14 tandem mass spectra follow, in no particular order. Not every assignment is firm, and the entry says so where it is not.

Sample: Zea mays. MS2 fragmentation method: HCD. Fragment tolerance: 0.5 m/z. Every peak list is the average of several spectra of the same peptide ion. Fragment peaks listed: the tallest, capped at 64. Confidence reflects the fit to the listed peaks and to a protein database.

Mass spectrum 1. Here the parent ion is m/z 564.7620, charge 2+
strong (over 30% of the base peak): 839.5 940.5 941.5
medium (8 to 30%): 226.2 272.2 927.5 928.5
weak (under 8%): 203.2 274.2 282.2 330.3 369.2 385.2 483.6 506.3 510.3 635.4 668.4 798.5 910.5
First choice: STTDGETVYR (low, 60%)
Peak assignments:
- 272.2: b3-H2O+
- 839.5: y7+
- 940.5: y8+
- 941.5: y8+ isotope

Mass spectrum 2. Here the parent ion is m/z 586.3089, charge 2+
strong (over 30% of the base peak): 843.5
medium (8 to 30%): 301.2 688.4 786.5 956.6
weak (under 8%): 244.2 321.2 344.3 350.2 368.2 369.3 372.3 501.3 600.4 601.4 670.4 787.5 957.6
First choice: SGAIGVSVYYR (very high, 99%)
Calculated mass: 1170.6033 Da; Residues the ladder does not order: S1-A3, Y9-R11
Peak assignments:
- 301.2: a4+
- 321.2: y2-NH3+
- 344.3: y5++
- 368.2: b5-H2O+
- 369.3: b5-H2O+ isotope
- 501.3: y3+
- 600.4: y4+
- 601.4: y4+ isotope
- 670.4: y5-NH3+
- 786.5: y6+
- 787.5: y6+ isotope
- 843.5: y7+
- 956.6: y8+
- 957.6: y8+ isotope

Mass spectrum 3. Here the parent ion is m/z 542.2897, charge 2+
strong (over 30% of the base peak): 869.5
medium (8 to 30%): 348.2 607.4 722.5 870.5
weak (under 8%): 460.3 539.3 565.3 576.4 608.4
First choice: TIFDFEAIK (very high, 99%)
Calculated mass: 1082.5648 Da; Residues the ladder does not order: T1-I2, E6-K9
Peak assignments:
- 460.3: y4+
- 607.4: y5+
- 608.4: y5+ isotope
- 722.5: y6+
- 869.5: y7+
- 870.5: y7+ isotope

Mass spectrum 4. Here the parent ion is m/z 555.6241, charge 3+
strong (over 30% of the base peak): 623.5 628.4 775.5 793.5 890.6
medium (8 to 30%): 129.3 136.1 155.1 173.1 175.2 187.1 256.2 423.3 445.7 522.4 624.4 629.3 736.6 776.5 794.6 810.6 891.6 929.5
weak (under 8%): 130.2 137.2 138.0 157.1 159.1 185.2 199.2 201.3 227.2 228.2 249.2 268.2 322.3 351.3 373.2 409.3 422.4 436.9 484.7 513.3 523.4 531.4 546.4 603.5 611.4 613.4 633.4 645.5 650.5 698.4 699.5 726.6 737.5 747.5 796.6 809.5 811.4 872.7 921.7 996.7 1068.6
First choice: RVPC[+57.0215]DFPGLTVTFR (very high, 99%)
Calculated mass: 1663.8504 Da; Residues the ladder does not order: R1-V2, P3-D5
Peak assignments:
- 157.1: y1-H2O+
- 175.2: y1+
- 256.2: b2+
- 322.3: y2+
- 423.3: y3+
- 445.7: y8++
- 522.4: y4+
- 523.4: y4+ isotope
- 611.4: b5-NH3+
- 623.5: y5+
- 624.4: y5+ isotope
- 628.4: b5+
- 629.3: b5+ isotope
- 736.6: y6+
- 737.5: y6+ isotope
- 775.5: b6+
- 776.5: b6+ isotope
- 793.5: y7+
- 794.6: y7+ isotope
- 890.6: y8+
- 891.6: y8+ isotope
- 929.5: b8+

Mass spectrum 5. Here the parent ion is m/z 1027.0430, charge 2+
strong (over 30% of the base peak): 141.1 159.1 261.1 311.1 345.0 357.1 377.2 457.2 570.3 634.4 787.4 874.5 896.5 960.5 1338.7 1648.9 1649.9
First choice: TGFVPNVNTYNLVLGM[+15.9949]LGK (high, 90%)
Calculated mass: 2052.0714 Da; Residues the ladder does not order: T1-G2, P5-V7, N8-Y10, N11-V13, L14-K19
Peak assignments:
- 141.1: b2-H2O+
- 159.1: b2+
- 377.2: a4+
- 634.4: y6+
- 874.5: y16++
- 960.5: y9+
- 1338.7: y12+
- 1648.9: y15+
- 1649.9: y15+ isotope

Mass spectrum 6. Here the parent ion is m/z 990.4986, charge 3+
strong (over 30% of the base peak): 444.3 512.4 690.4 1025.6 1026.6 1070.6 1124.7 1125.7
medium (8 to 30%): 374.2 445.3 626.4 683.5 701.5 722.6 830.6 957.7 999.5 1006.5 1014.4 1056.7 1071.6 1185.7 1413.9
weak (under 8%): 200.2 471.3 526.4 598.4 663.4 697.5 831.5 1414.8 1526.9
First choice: RGM[+15.9949]SEIPPDAPFELDIELLEAVSPAKE (high, 90%)
Calculated mass: 2968.4740 Da; Residues the ladder does not order: R1-I6, P7-D9, A10-E13, D15-I16, A21-S23, P24-E27
Peak assignments:
- 444.3: y4+
- 445.3: y4+ isotope
- 683.5: y7-H2O+
- 690.4: b6+
- 701.5: y7+
- 722.6: b13++
- 830.6: y8+
- 831.5: y8+ isotope
- 957.7: b17++
- 999.5: b9+
- 1014.4: b18++
- 1056.7: y10+
- 1070.6: b10+ or b19++
- 1185.7: y11+
- 1413.9: y13+
- 1414.8: y13+ isotope
- 1526.9: y14+

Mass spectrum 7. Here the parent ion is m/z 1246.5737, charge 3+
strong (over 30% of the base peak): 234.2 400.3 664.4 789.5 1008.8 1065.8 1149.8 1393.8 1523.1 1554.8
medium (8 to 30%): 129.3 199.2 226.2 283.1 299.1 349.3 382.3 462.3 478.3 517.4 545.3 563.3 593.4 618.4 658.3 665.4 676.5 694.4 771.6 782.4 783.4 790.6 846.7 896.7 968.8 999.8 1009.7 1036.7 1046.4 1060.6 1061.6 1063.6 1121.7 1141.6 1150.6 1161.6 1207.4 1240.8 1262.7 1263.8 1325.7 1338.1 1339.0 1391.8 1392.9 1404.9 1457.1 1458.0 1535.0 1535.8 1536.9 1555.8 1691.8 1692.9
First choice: TPNSYMLQQFDNPAN[+0.9840]PKVHYETTGPEIWEDSK (low, 60%); else TPNSYMLQQFDN[+0.9840]PANPKVHYETTGPEIWEDSK (very low, 35%)
The peaks do not settle the modification site.
Peak assignments (first sequence):
- 199.2: b2+
- 234.2: y2+
- 349.3: y3+
- 382.3: b4-H2O+
- 400.3: b4+
- 478.3: y4+
- 545.3: b5-H2O+
- 563.3: b5+
- 664.4: y5+
- 665.4: y5+ isotope
- 694.4: b6+
- 846.7: y14++
- 999.8: y17-H2O++
- 1008.8: y17++
- 1046.4: b9-NH3+
- 1060.6: y9+
- 1061.6: y9+ isotope
- 1063.6: b9+
- 1065.8: y18++
- 1149.8: y20++
- 1161.6: y10+
- 1207.4: y21++
- 1240.8: p-H2O+++
- 1262.7: y11+
- 1263.8: y11+ isotope
- 1325.7: b11+
- 1338.1: y23++
- 1391.8: y12+
- 1523.1: y26++
- 1536.9: b13+ or y13-H2O+
- 1554.8: y13+
- 1555.8: y13+ isotope
- 1691.8: y14+
- 1692.9: y14+ isotope

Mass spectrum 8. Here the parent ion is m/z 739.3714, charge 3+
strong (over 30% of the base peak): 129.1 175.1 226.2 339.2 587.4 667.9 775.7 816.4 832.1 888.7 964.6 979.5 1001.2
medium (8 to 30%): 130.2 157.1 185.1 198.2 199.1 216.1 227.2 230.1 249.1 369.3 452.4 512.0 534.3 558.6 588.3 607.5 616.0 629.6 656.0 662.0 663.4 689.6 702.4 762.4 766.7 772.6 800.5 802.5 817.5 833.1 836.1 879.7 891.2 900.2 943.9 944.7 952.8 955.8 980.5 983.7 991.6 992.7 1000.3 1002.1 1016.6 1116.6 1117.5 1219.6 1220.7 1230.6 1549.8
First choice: SKPQLIATFNHYNDAFGHR (very high, 99%)
Calculated mass: 2215.0923 Da; Residues the ladder does not order: S1-K2, A7-T8, A15-F16, G17-H18
Peak assignments:
- 175.1: y1+
- 185.1: y3++
- 198.2: b2-H2O+
- 216.1: b2+
- 369.3: y3+
- 587.4: y5+
- 588.3: y5+ isotope
- 616.0: y10++
- 667.9: y17+++
- 689.6: y11++
- 702.4: y6+
- 775.7: y13++
- 816.4: y7+
- 817.5: y7+ isotope
- 832.1: y14++
- 888.7: y15++
- 952.8: y16++
- 979.5: y8+
- 980.5: y8+ isotope
- 1001.2: y17++
- 1116.6: y9+
- 1220.7: b11-NH3+
- 1230.6: y10+
- 1549.8: y13+

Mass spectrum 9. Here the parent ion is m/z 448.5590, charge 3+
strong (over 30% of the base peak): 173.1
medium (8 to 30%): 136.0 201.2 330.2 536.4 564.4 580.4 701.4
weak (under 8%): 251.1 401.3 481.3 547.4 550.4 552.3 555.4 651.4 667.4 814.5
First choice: SLVDDLHSIGC[+57.0215]K (high, 90%)
Calculated mass: 1342.6551 Da; Residues the ladder does not order: S1-L2, V3-D5, S8-K12
Peak assignments:
- 173.1: a2+
- 201.2: b2+
- 564.4: y5+
- 701.4: y6+
- 814.5: y7+

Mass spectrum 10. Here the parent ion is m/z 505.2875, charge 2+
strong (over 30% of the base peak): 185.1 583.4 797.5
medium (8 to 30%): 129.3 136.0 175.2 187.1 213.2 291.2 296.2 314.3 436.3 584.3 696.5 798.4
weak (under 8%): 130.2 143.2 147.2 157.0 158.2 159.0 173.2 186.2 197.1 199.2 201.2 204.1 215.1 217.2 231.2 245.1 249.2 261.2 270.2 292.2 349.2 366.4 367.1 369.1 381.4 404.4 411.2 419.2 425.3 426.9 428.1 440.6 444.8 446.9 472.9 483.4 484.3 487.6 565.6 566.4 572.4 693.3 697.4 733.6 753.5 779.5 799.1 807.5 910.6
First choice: VITIFSSSR (very high, 99%)
Calculated mass: 1008.5604 Da; Residues the ladder does not order: none
Peak assignments:
- 158.2: y1-NH3+
- 175.2: y1+
- 185.1: a2+
- 213.2: b2+
- 296.2: b3-H2O+
- 314.3: b3+
- 349.2: y3+
- 419.2: y4-NH3+
- 436.3: y4+
- 566.4: y5-NH3+
- 583.4: y5+
- 584.3: y5+ isotope
- 696.5: y6+
- 697.4: y6+ isotope
- 779.5: y7-H2O+
- 797.5: y7+
- 798.4: y7+ isotope
- 807.5: a8+
- 910.6: y8+

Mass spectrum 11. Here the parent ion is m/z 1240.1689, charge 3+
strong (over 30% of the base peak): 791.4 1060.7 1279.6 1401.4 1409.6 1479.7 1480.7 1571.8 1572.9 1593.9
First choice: SVNDQSSLSPAHDSHGDYNDIAEEDEDEWEDGR (low, 60%)
Peak assignments:
- 791.4: y6+
- 1279.6: y10+
- 1401.4: y24++
- 1479.7: y12+
- 1480.7: y12+ isotope

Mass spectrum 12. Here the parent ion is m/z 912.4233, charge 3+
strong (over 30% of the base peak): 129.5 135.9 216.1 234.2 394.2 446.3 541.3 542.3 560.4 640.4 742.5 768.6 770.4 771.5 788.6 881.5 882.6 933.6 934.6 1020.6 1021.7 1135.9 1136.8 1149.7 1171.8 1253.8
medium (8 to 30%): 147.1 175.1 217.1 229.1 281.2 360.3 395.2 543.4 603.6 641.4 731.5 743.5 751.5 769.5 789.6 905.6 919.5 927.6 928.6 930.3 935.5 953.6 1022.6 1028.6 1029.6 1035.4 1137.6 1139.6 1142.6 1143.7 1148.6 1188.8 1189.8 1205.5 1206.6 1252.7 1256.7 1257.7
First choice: SDSRPNIYSQGC[+57.0215]LN[+0.9840]NFLQVFC[+57.0215]SK (very low, 35%); else SDSRPNIYSQ[+0.9840]GC[+57.0215]LNNFLQVFC[+57.0215]SK (very low, 30%); else SDSRPNIYSQGC[+57.0215]LNN[+0.9840]FLQVFC[+57.0215]SK (very low, 15%); else SDSRPN[+0.9840]IYSQGC[+57.0215]LNNFLQVFC[+57.0215]SK (very low, 10%)
The peaks do not settle the modification site.
Peak assignments (first sequence):
- 147.1: y1+
- 175.1: a2+
- 234.2: y2+
- 394.2: y3+
- 446.3: b4+
- 541.3: y4+
- 542.3: y4+ isotope
- 603.6: b11++
- 640.4: y5+
- 641.4: y5+ isotope
- 751.5: y6-NH3+
- 768.6: y6+
- 769.5: y6+ isotope
- 770.4: b7+
- 771.5: b7+ isotope
- 881.5: y7+
- 882.6: y7+ isotope
- 933.6: b8+
- 1020.6: b9+
- 1028.6: y8+
- 1142.6: y9+
- 1143.7: y9+ isotope
- 1148.6: b10+
- 1171.8: b20++
- 1205.5: b11+
- 1206.6: b11+ isotope
- 1257.7: y10+

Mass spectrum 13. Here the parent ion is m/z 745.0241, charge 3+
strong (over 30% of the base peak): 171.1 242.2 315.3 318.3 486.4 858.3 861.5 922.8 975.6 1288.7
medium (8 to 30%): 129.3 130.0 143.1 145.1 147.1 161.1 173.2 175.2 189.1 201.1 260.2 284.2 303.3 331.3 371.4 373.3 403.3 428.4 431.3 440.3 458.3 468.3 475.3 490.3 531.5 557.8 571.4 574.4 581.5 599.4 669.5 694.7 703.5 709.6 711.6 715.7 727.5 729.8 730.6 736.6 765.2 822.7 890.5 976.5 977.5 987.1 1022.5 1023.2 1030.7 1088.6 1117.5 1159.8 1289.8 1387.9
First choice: STAEEAN[+0.9840]AAVEALNGTEVGDRK (very high, 98%)
Calculated mass: 2232.0506 Da; Residues the ladder does not order: S1-T2, A6-A8, G15-T16, G19-D20
Peak assignments:
- 147.1: y1+
- 161.1: a2+
- 171.1: b2-H2O+
- 189.1: b2+
- 242.2: b3-H2O+
- 260.2: b3+
- 303.3: y2+
- 431.3: y8++
- 458.3: y4-NH3+
- 475.3: y4+
- 490.3: a5+
- 574.4: y5+
- 694.7: y13++
- 703.5: y6+
- 729.8: y14++
- 858.3: y17++
- 861.5: y8+
- 922.8: y18++
- 975.6: y9+
- 976.5: y9+ isotope
- 1023.2: y20++
- 1088.6: y10+
- 1159.8: y11+
- 1288.7: y12+
- 1289.8: y12+ isotope
- 1387.9: y13+

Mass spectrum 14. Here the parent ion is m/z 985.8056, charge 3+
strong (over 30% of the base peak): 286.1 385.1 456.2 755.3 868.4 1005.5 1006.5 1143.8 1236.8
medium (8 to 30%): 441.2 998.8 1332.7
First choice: VGDLVWGMTGWEEYTLIHNPESFFK (high, 90%)
Calculated mass: 2954.3949 Da; Residues the ladder does not order: V1-L4, G7-T9, G10-Y14, T15-I17, N19-S22, F23-K25
Peak assignments:
- 385.1: b4+
- 441.2: y3+
- 456.2: a5+
- 868.4: y7+
- 998.8: y16++
- 1005.5: y8+
- 1006.5: y8+ isotope
- 1143.8: y19++
- 1236.8: y20++
- 1332.7: y11+